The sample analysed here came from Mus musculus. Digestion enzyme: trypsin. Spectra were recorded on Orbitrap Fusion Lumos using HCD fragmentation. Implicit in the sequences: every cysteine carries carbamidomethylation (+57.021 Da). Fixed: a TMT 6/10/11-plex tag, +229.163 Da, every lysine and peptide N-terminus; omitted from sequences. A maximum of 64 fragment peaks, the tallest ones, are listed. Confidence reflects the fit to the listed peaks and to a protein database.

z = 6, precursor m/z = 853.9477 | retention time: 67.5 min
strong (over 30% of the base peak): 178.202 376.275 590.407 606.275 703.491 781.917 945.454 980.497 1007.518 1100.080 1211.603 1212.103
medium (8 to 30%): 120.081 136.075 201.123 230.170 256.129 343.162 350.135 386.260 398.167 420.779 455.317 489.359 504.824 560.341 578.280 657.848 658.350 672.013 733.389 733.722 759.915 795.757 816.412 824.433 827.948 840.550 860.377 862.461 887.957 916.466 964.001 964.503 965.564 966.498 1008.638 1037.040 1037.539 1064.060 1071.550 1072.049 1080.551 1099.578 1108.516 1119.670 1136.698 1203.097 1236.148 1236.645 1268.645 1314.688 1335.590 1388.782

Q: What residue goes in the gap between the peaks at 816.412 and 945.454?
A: Between the peaks lies a gap of 129.042, matching glutamate (E), for which the residue mass is 129.043.

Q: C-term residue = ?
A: That is lysine (K).

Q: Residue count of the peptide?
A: 40 residues long.

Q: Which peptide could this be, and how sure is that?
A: DCTPIEYPKPDGQISFDLLSSVALSGTNHEHDQPAHLTLK
Estimated probability: 99%

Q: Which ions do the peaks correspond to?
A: 376.275 is y1, 489.359 is y2, 590.407 is y3, 703.491 is y4, 840.550 is y5, 420.779 is y5^2, 1008.638 is y7, 504.824 is y7^2, 1136.698 is y8, 1388.782 is y10, 827.948 is y12^2, 964.001 is y15^2, 1007.518 is y16^2, 672.013 is y16^3, 1064.060 is y17^2, 1099.578 is y18^2, 733.389 is y18^3, 1236.148 is y21^2, 824.433 is y21^3, 606.275 is b3, 816.412 is b5, 945.454 is b6, 1108.516 is b7, 781.917 is b9^2, 887.957 is b11^2, 916.466 is b12^2, 980.497 is b13^2, 1037.040 is b14^2, 1080.551 is b15^2, 1211.603 is b17^2, 1119.670 is y8-17, 560.341 is y8-17^2, 1071.550 is b15-18^2, 1072.049 is b15-17^2, 1203.097 is b17-17^2, 578.280 is a3, 201.123 is internal-IS, 350.135 is internal-SFD, 398.167 is internal-PDGQ, 455.317 is internal-PK, 120.081 is imm(F), 136.075 is imm(Y), 230.170 is cleaved tag, 733.722 is y18^3 iso1, 964.503 is y15^2 iso1, 1037.539 is b14^2 iso1, 1100.080 is y18^2 iso1, 1212.103 is b17^2 iso1, 1236.645 is y21^2 iso1